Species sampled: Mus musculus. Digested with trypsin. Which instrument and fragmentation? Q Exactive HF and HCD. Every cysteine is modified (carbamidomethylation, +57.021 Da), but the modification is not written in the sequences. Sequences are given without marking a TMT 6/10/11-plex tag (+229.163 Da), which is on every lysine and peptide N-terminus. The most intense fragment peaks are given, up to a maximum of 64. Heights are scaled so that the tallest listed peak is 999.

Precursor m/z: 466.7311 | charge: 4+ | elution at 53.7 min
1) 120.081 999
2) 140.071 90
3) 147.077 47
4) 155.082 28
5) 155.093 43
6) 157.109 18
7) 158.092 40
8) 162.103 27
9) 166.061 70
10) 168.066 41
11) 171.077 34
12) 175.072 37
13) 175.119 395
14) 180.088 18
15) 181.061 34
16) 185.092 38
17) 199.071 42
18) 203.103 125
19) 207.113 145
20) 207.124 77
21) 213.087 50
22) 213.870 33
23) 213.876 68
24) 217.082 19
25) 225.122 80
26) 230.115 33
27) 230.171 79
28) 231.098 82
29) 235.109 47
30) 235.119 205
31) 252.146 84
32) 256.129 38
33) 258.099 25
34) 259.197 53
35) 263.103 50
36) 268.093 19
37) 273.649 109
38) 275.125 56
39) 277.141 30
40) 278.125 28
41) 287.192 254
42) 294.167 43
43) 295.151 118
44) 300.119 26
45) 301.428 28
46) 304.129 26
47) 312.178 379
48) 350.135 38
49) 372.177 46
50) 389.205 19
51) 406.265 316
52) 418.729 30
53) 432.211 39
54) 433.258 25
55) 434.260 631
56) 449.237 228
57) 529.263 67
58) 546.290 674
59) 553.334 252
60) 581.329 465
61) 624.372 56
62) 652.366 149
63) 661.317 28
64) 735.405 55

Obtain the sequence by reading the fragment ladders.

Precursor (4+) at m/z 466.7311: neutral mass 1862.895 Da.

The y ions, taken from the C-terminus, build up from water plus a proton (19.018):
y1 175.119: +156.101 = R
y2 312.178: +137.059 = H
y3 449.237: +137.059 = H
y4 546.290: +97.053 = P
y5 661.317: +115.027 = D
From: last y ion; to: whole peptide (MH+); difference: 1202.59 = an open gap

b ions: N-terminus first, starting mass one proton (1.007):
b1 287.192: +286.185 = G with the terminal +229.16
b2 434.260: +147.068 = F
b3 581.329: +147.069 = F
b4 652.366: +71.037 = A

Joining the ladders at b 652.366 and y 661.317: 551.23 = an open gap

The steps fix GFFA(551.23 Da)DPHHR, where a mass stands for residues that they leave open.

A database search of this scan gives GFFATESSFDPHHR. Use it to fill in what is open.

551.23: TESSF, 551.223 by calculation
The whole peptide comes to 1862.890 Da, against 1862.895 measured.

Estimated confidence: firm
Assignments:
mz,ion
175.119,y1
312.178,y2
449.237,y3
225.122,y3++
546.290,y4
273.649,y4++
661.317,y5
287.192,b1
434.260,b2
581.329,b3
652.366,b4
157.109,y1-H2O
158.092,y1-NH3
294.167,y2-H2O
295.151,y2-NH3
432.211,y3-NH3
529.263,y4-NH3
735.405,b5-H2O
259.197,a1
406.265,a2
553.334,a3
624.372,a4
147.077,int. SS-CO
175.072,int. SS
185.092,int. DP-CO
199.071,int. ES-H2O
203.103,int. TE-CO
207.113,int. SF-CO
207.124,int. PH-CO
213.087,int. DP
217.082,int. ES
231.098,int. TE
235.109,int. SF
235.119,int. PH
263.103,int. FD
275.125,int. HH
350.135,int. SFD
372.177,int. PHH
120.081,immonium F
230.171,intact tag